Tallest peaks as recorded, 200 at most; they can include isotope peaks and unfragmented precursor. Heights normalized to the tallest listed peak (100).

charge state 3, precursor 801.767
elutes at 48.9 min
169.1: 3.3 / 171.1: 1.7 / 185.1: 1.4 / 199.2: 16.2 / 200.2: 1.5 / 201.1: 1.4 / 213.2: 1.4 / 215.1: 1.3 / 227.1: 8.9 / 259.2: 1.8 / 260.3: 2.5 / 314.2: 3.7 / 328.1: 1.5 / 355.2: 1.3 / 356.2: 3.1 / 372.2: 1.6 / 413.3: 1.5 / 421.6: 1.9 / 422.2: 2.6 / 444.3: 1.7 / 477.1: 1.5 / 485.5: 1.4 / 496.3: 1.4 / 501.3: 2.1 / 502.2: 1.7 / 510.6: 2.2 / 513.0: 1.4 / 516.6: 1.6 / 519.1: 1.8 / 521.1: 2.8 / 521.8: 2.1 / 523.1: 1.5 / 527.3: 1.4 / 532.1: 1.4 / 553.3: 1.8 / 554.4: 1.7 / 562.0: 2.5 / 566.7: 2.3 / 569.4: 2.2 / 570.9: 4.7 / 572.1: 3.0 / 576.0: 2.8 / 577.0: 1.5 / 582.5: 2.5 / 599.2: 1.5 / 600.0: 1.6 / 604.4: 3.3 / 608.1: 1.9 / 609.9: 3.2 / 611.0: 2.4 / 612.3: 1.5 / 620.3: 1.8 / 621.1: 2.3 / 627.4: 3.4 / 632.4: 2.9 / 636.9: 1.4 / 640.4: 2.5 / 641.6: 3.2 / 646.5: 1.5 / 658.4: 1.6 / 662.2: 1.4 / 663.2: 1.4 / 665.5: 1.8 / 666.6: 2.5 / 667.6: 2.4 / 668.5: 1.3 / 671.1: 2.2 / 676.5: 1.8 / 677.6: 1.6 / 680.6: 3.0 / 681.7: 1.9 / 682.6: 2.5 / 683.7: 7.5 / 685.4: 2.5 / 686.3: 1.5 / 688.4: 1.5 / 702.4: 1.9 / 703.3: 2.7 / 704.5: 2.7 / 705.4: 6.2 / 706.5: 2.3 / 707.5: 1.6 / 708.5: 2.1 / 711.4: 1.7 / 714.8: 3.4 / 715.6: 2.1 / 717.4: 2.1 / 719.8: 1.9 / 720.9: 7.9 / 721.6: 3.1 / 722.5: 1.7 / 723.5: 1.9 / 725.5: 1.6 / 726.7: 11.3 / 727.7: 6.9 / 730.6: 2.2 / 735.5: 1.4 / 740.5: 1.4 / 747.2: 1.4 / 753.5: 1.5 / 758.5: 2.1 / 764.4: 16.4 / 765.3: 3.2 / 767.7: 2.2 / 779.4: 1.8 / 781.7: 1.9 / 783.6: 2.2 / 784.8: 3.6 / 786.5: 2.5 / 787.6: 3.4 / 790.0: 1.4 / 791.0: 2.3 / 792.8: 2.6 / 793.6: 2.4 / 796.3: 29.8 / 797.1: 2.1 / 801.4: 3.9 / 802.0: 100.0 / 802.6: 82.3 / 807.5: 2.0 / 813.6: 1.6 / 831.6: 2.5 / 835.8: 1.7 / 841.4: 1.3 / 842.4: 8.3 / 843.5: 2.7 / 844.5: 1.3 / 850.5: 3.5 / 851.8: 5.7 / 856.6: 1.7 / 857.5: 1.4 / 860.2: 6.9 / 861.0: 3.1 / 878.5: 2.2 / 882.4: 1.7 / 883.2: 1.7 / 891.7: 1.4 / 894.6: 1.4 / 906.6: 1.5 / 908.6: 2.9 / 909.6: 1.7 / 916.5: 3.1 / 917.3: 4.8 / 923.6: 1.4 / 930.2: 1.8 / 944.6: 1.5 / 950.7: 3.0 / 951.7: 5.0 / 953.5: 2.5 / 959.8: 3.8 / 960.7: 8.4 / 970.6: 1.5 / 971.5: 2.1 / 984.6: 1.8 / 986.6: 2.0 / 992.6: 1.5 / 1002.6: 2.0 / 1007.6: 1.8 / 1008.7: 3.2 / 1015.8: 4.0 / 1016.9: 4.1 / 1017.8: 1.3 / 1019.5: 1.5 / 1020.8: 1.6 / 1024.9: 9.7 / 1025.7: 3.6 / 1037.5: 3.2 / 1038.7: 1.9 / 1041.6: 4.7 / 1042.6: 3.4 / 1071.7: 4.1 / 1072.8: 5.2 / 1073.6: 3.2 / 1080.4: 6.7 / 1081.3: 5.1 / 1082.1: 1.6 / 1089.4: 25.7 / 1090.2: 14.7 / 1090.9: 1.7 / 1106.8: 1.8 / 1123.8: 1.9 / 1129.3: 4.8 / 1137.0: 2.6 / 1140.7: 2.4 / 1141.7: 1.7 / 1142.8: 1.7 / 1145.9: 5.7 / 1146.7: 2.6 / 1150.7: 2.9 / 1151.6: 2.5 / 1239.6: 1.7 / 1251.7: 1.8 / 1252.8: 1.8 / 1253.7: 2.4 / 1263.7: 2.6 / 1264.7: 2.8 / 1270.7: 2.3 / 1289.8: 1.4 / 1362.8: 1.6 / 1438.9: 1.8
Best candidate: ILEESLQHSIIVAQHTSEQIK
How sure: secure
PTMs: none | Calculated monoisotopic mass: 2402.2805 Da | Backbone bonds with an ion: 16 of 20 | Protein match: DivIVA family protein (Ccel_3443, B8I1U6) | Protein's organism: Ruminiclostridium cellulolyticum | Measured neutral mass: 2402.279 Da | Stretches of unproven order: E4-S5, Q7-H8, A13-Q14, S17-E18
Assigned peaks:
260.3 → y(2)
604.4 → y(5)
705.4 → y(6)
842.4 → y(7)
1041.6 → y(9)
1140.7 → y(10)
570.9 → y(10) 2+
1253.7 → y(11)
627.4 → y(11) 2+
860.2 → y(15) 2+
916.5 → y(16) 2+
1024.9 → y(18) 2+
1089.4 → y(19) 2+
726.7 → y(19) 3+
1145.9 → y(20) 2+
764.4 → y(20) 3+
227.1 → b(2)
356.2 → b(3)
685.4 → b(6)
950.7 → b(8)
1037.5 → b(9)
1150.7 → b(10)
576.0 → b(10) 2+
1263.7 → b(11)
632.4 → b(11) 2+
1362.8 → b(12)
1008.7 → b(18) 2+
1072.8 → b(19) 2+
1129.3 → b(20) 2+
199.2 → a(2)
706.5 → y(6) 13C
843.5 → y(7) 13C
1038.7 → b(9) 13C
1042.6 → y(9) 13C
1141.7 → y(10) 13C
1151.6 → b(10) 13C

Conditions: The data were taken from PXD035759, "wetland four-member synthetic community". Sample details: organism: Ruminiclostridium cellulolyticum + Desulfovibrio vulgaris + Methanospirillum hungatei + Methanosaeta concilii; strain: H10 + Hildenborough + JF-1 + GP6; material: cells (quad-culture cell pellet); medium: modified VM medium with 10 g/L cellulose. Proteins were subjected to digestion with trypsin. Fragmentation by HCD; spectra measured on LTQ Orbitrap Elite. Fragment m/z values are accurate only to about 0.5.